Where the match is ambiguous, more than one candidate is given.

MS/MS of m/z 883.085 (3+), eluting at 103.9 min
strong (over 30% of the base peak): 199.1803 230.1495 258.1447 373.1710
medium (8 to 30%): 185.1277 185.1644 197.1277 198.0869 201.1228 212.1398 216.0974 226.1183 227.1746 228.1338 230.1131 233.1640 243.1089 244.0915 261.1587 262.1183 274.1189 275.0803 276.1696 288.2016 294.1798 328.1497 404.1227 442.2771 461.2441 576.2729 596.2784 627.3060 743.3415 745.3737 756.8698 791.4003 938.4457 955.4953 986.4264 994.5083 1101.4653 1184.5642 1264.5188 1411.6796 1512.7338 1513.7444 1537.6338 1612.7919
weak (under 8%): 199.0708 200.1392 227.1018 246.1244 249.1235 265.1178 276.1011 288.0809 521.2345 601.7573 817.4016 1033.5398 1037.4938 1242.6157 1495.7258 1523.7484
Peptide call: [Carbamidomethyl]-SLDLFNC[Carbamidomethyl]EVTNLNDYRENVFK
Probability correct: 40%
Also possible: none
Precursor neutral mass: 2646.233 Da
Fragment ions: a2 230.1495, b3 373.1710, b2 258.1447, y12 M+1 1513.7444, y12 1512.7338, y7 955.4953, y9 1184.5642, y2 294.1798, y12^2 756.8698, y11 1411.6796, y3^2 197.1277, internal-NC[Carbamidomethyl]E 404.1227, y2-18 276.1696, y12-17 1495.7258

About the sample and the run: Taxon: Homo sapiens. Protein digestion was performed with trypsin. Setup: Q Exactive, HCD.